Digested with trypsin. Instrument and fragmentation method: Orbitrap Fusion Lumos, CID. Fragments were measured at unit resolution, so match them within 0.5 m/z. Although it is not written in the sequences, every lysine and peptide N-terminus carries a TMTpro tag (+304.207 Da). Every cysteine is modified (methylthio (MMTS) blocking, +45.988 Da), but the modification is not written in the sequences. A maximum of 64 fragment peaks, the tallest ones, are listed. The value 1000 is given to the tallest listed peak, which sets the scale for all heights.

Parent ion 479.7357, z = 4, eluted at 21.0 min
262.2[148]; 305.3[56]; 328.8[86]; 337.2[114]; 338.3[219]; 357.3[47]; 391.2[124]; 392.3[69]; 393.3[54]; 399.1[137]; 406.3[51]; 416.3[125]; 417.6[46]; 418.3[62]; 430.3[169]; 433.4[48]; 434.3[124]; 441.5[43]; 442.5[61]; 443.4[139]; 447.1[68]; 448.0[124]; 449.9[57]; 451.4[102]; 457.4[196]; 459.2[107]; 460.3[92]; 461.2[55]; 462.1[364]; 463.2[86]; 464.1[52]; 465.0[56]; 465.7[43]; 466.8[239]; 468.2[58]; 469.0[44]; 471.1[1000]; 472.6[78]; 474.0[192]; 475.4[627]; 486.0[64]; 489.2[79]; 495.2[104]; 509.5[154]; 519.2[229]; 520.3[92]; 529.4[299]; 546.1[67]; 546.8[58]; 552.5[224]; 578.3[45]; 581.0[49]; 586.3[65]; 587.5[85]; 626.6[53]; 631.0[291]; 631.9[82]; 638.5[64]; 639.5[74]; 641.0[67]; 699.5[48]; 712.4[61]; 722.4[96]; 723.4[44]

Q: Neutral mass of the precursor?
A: Subtract 1.00728 from the m/z and multiply the result by 4: 1914.914 Da.

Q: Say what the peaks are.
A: y2 = 262.2 | y5^2 = 328.8 | y3 = 391.2 | a1 = 406.3 | b6^2 = 430.3 | b1 = 434.3 | b7^2 = 474.0 | precursor-H2O^4 = 475.4 | y4 = 519.2 | y4+i = 520.3 | y10^2 = 529.4 | b3 = 578.3 | b11^2 = 631.0 | b5 = 722.4 | b5+i = 723.4

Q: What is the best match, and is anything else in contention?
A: {"ESGSGHSSGLGHQESR": "99%"}